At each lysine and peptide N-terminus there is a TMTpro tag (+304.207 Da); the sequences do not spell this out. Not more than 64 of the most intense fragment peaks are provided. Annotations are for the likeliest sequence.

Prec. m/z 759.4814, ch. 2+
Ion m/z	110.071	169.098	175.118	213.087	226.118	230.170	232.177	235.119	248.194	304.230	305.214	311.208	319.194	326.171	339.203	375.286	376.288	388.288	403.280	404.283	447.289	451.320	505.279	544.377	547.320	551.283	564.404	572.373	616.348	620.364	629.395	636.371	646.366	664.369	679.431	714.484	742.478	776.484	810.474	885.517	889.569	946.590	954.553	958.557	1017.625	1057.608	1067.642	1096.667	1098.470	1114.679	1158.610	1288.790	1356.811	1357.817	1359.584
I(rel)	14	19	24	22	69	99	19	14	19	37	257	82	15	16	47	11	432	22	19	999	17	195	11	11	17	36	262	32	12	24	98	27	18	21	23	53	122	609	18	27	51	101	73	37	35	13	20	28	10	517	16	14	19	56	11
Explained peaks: y1 at 451.320 | y2 at 564.404 | y3 at 679.431 | y4 at 776.484 | y5 at 889.569 | y6 at 946.590 | y7 at 1017.625 | y8 at 1114.679 | b1 at 404.283 | b3 at 572.373 | b4 at 629.395 | b5 at 742.478 | b7 at 954.553 | b8 at 1067.642 | y8-H2O at 1096.667 | a1 at 376.288 | a3 at 544.377 | a5 at 714.484 | int(PA) at 169.098 | int(PD) at 213.087 | int(PAG) at 226.118 | int(LPD) at 326.171 | int(PAGL) at 339.203 | int(PAGLPD) at 551.283 | cleaved tag at 305.214
Rank 1: VPAGLPDLK
Est. probability: 99%
PTMs: only the fixed ones | Elemental formula: C58[13C]14H122N12[15N]4O18 | Precursor mass error: +0.6 ppm | Explained intensity: 85% | Bond coverage: 8 of 8 | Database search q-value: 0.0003 | Protein: Biglycan (Bgn, P28653) | Protein positions: 293-301

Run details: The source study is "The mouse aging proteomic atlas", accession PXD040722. The specimen is from Mus musculus. Recorded for this sample: strain: C57BL/6J; genotype: wild type; mixed in run: ages 6, 15, 24 and 30 months. Digested with trypsin. The measurements were made on Orbitrap Fusion Lumos.